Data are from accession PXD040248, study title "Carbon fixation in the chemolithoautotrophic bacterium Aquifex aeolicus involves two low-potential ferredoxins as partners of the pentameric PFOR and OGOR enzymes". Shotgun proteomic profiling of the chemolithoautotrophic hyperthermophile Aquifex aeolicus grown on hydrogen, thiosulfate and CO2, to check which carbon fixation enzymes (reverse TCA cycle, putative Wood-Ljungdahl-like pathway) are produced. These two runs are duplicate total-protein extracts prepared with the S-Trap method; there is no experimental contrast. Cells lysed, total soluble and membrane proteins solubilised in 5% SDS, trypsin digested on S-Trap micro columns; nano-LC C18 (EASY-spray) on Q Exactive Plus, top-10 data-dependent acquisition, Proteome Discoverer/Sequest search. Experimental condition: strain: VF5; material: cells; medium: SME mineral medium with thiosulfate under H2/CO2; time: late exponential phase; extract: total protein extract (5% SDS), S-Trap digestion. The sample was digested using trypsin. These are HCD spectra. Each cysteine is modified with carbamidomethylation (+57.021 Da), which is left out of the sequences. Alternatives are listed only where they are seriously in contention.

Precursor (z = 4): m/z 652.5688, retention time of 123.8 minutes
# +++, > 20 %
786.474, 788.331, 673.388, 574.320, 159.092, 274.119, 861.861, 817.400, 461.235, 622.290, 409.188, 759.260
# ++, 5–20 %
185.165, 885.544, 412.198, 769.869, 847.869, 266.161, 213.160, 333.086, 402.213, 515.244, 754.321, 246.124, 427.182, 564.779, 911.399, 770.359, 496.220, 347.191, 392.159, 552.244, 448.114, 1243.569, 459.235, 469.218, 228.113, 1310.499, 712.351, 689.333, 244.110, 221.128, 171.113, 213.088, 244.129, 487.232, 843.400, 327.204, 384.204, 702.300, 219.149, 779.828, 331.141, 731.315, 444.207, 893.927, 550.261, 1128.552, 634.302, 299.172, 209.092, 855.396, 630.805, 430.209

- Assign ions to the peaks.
  347.191 = y3, 461.235 = y4, 574.320 = y5, 673.388 = y6, 786.474 = y7, 885.544 = y8, 266.161 = b2, 689.333 = b5, 817.400 = b6, 515.244 = b8^2, 1128.552 = b9, 564.779 = b9^2, 1243.569 = b10, 622.290 = b10^2, 702.300 = b11^2, 788.331 = b13^2, 861.861 = b14^2, 911.399 = b15^2, 444.207 = y4-NH3, 779.828 = b13-NH3^2, 185.165 = int. VI-CO, 213.088 = int. PD, 213.160 = int. VI, 299.172 = int. INA, 327.204 = int. VIN, 333.086 = int. DCG, 427.182 = int. PDVD, 448.114 = int. DCGD, 552.244 = int. PYYQ

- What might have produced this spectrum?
  HKPYYQPDVDCGDFVIVINAEK - 0.99

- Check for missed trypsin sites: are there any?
  Zero missed sites.

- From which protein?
  Large ribosomal subunit protein uL13 (rplM, O67722), residues 40 to 61.

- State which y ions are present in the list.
  y3, y4, y5, y6, y7 and y8.

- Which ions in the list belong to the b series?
  b2, b5, b6, b8, b9, b10, b11, b13, b14 and b15.